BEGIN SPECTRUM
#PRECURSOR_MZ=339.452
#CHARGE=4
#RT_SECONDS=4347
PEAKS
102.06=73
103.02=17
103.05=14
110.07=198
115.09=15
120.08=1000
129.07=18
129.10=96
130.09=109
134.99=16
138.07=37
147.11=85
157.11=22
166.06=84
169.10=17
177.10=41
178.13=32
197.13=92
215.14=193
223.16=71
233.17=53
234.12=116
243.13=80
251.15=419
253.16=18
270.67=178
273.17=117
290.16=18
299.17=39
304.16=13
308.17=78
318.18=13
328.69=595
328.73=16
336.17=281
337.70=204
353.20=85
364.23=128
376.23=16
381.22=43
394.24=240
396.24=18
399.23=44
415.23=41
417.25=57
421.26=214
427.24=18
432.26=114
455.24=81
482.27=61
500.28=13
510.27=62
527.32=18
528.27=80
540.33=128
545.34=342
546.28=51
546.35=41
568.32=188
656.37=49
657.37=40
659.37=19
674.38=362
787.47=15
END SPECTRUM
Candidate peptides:
  LHLGFIEIREK - 99%
Mods: none | Theoretical neutral mass: 1353.7769 Da | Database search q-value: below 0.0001 | Organism: Mus musculus | Measured neutral mass: 1353.779 Da
Matched peaks: y1 = 147.11 | y3 = 432.26 | y4 = 545.34 | y4 2+ = 273.17 | y5 = 674.38 | y5 2+ = 337.70 | y6 = 787.47 | y6 2+ = 394.24 | b2 = 251.15 | b3 = 364.23 | b4 = 421.26 | b5 = 568.32 | y1-H2O = 129.10 | y1-NH3 = 130.09 | y3-NH3 = 415.23 | y5-H2O = 656.37 | y5-H2O 2+ = 328.69 | a2 = 223.16 | a5 = 540.33 | internal-IE-CO = 215.14 | internal-IE = 243.13 | internal-HLG = 308.17 | internal-EIR-H2O = 381.22 | internal-EIR = 399.23 | internal-HLGF = 455.24 | internal-EIRE = 528.27 | Imm-E = 102.06 | Imm-H = 110.07 | Imm-F = 120.08

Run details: The sample originates from Mus musculus. The digest was prepared with trypsin. Acquisition: HCD on Q Exactive HF.